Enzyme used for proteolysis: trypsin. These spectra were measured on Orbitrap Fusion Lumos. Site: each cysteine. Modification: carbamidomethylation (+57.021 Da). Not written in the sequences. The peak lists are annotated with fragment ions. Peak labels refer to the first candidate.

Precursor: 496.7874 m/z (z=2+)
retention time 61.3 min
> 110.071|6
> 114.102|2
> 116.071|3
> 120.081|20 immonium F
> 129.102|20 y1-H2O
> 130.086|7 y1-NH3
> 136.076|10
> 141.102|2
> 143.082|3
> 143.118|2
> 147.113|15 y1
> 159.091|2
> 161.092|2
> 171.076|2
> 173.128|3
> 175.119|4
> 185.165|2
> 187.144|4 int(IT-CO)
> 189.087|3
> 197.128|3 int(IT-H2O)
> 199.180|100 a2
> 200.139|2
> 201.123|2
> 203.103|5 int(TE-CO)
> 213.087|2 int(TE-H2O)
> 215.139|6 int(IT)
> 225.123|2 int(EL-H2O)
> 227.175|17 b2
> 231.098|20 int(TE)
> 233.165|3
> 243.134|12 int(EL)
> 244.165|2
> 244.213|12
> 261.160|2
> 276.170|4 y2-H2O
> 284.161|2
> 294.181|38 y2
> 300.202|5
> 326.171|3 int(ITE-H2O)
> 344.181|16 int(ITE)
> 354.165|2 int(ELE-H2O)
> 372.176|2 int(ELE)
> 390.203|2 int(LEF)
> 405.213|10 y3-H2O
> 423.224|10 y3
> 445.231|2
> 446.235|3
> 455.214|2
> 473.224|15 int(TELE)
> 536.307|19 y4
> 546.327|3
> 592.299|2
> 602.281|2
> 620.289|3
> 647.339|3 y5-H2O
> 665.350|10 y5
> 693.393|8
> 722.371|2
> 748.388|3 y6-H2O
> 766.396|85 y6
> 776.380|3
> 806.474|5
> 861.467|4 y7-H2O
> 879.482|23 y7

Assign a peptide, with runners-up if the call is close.
IITELEFK
P(correct): 0.99

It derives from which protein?
CCT-theta (EHI_140600, C4M3N2), residues 62 to 69; number of other genes with the same peptide: 1.

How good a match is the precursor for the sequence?
m/z (calc) = 496.7868; error = +1.3 ppm.

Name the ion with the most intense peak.
m/z 199.180 corresponds to a2, i.e. the first 2 residues (II), charge 1+, minus CO.

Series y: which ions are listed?
y1, y2, y3, y4, y5, y6 and y7.